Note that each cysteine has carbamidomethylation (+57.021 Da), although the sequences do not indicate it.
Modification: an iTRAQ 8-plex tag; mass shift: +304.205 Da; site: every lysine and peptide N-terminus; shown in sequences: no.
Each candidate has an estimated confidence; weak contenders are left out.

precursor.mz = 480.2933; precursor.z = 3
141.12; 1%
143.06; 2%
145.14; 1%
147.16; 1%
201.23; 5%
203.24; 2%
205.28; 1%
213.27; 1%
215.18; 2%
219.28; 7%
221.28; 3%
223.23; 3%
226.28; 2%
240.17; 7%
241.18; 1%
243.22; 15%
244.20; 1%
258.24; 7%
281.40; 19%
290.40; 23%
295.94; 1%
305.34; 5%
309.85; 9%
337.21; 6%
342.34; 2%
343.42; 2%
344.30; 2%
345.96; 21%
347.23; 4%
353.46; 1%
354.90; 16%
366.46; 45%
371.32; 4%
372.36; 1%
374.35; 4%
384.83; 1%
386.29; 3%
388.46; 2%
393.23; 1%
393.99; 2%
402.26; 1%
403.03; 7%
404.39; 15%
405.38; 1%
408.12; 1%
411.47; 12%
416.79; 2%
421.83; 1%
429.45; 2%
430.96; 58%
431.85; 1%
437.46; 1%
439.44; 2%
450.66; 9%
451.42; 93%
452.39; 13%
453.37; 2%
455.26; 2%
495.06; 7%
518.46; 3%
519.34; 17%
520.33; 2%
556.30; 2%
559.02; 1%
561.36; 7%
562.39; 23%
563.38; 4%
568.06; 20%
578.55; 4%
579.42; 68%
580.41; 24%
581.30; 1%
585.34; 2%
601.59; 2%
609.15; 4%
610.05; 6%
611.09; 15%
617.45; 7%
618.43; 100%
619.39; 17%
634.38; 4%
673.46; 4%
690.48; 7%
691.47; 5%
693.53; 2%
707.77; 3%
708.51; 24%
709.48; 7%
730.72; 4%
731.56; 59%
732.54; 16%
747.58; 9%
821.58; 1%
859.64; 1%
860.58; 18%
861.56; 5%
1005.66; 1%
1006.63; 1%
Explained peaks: 290.40 is y_2++, 309.85 is b_3++, 354.90 is y_3++, 366.46 is b_4++, 404.39 is b_1, 405.38 is b_1 M+1, 411.47 is y_4++, 430.96 is b_5++, 451.42 is y_1, 452.39 is y_1 M+1, 495.06 is b_6++, 518.46 is y_6++, 519.34 is b_2, 520.33 is b_2 M+1, 562.39 is y_2-NH3, 563.38 is y_2-NH3 M+1, 579.42 is y_2, 580.41 is y_2 M+1, 618.43 is b_3, 619.39 is b_3 M+1, 690.48 is y_3-H2O, 708.51 is y_3, 709.48 is y_3 M+1, 731.56 is b_4, 732.54 is b_4 M+1, 860.58 is b_5, 861.56 is b_5 M+1
Best match: VDVLEQK
Est. probability: 99%
PTMs: only the fixed ones; Theoretical neutral mass: 1437.8653 Da; Intensity explained: 71%; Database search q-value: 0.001; Protein: Epidermal growth factor-like protein 7 (Egfl7, Q6AZ60); Neutral mass: 1437.858 Da

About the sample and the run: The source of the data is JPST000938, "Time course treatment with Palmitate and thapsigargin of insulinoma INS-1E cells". The sample material stems from Rattus rattus. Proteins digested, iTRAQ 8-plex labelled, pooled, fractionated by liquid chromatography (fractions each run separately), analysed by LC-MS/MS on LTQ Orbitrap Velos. Sample details: material: INS-1E insulinoma cells; strain: INS-1E. Enzyme used for proteolysis: trypsin. Setup: LTQ Orbitrap Velos, CID. Fragment m/z values are accurate only to about 0.5.